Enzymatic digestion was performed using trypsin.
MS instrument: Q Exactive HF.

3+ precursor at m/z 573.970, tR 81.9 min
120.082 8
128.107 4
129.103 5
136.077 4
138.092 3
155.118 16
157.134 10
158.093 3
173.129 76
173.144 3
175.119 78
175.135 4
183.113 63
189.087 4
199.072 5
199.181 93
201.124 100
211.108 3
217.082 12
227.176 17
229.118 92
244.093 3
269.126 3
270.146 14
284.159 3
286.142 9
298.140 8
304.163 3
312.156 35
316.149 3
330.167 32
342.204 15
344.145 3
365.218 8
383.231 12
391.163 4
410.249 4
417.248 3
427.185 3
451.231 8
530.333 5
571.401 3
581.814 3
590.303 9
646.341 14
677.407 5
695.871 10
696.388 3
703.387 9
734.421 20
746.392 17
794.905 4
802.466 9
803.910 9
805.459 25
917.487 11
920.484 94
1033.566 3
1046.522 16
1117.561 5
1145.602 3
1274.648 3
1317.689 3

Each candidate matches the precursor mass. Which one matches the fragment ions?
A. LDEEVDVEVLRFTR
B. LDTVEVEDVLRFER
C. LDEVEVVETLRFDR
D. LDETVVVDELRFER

Candidate B.

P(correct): 99%
Fragment annotation: a2 = 201.124 | b2 = 229.118 | y1 = 175.119 | b3-H2O = 312.156 | b3 = 330.167 | y12^2+ = 746.392 | y8-NH3 = 1046.522 | y10^2+ = 646.341 | internal DT = 217.082 | y7-NH3 = 917.487 | y11^2+ = 695.871 | y13^2+ = 803.910 | y4-NH3 = 590.303 | y5-NH3 = 703.387 | y6-NH3 = 802.466 | y3 = 451.231 | internal DTV-H2O = 298.140 | imm F = 120.082 | internal DT-H2O = 199.072 | y13-H2O^2+ = 794.905 | y6^2+ = 410.249 | internal DT-CO = 189.087 | y2 = 304.163 | y1-NH3 = 158.093 | y9-NH3 = 1145.602 | b2-H2O = 211.108 | y10-NH3 = 1274.648 | internal VED = 344.145 | internal DTV = 316.149 | y9^2+ = 581.814
Probably mixed in: LIDAGFILER, 2+, precursor 573.83. Ions: b2 = 227.176 | b3 = 342.204 | y3 = 417.248 | y4 = 530.333 | y6 = 734.421 | y7 = 805.459 | y8 = 920.484 | y9 = 1033.566